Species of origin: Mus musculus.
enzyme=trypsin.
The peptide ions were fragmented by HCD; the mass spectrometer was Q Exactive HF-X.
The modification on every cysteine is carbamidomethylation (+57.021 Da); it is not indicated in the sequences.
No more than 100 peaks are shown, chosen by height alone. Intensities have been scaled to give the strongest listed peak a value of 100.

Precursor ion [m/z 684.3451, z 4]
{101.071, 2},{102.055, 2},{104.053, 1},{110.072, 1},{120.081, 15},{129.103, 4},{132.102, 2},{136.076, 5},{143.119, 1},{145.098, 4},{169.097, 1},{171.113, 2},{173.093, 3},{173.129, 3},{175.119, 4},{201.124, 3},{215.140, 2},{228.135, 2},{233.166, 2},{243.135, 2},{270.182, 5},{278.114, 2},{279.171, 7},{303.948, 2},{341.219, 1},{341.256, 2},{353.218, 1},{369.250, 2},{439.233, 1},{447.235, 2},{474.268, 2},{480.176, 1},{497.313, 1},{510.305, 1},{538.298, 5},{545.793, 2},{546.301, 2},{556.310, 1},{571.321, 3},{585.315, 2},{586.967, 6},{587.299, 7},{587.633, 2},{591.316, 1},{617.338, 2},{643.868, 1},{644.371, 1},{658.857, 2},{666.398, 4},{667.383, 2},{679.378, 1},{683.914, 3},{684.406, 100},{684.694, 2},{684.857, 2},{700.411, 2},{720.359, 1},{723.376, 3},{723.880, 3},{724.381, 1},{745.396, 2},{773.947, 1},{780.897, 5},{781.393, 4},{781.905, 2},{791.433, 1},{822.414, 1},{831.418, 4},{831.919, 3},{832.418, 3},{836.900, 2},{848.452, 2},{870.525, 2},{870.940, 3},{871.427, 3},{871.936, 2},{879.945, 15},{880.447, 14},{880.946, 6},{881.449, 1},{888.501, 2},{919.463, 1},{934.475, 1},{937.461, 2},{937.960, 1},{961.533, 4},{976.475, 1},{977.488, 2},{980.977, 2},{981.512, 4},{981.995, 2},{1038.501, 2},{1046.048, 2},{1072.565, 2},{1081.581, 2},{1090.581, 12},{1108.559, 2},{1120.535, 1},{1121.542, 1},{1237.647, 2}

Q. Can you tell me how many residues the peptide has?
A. Its length is 23 residues.

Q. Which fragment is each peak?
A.
y1	175.119
y10++	658.857
y11++	723.376
y12++	780.897
y13++	831.418
y14++	879.945
y14+++	586.967
y15++	937.461
y16++	980.977
b3	270.182
b4	369.250
b5	497.313
b9	976.475
y4-NH3	474.268
y13-H2O++	822.414
y14-H2O++	870.940
y14-NH3++	871.427
a2	129.103
a4	341.256
int. LVQ	341.219
int. YNSD	480.176
Q immonium	101.071
E immonium	102.055
F immonium	120.081
Y immonium	136.076
y14+++ M+1	587.299
y14+++ M+2	587.633
y11++ M+1	723.880
y11++ M+2	724.381
y12++ M+1	781.393
y13++ M+1	831.919
y13++ M+2	832.418
y14-NH3++ M+1	871.936
y14++ M+1	880.447
y14++ M+2	880.946
y14++ M+3	881.449
y15++ M+1	937.960

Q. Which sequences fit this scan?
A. VGLVQYNSDPTDEFFLRDFSTKR
Chance of being right: 99%
Probable second peptide in the scan: IGTVKYEGIEFI [z=2] - y1 132.102, b2 171.113, y2 279.171, b7 791.433, b8 848.452, b9 961.533, b10 1090.581, b11 1237.647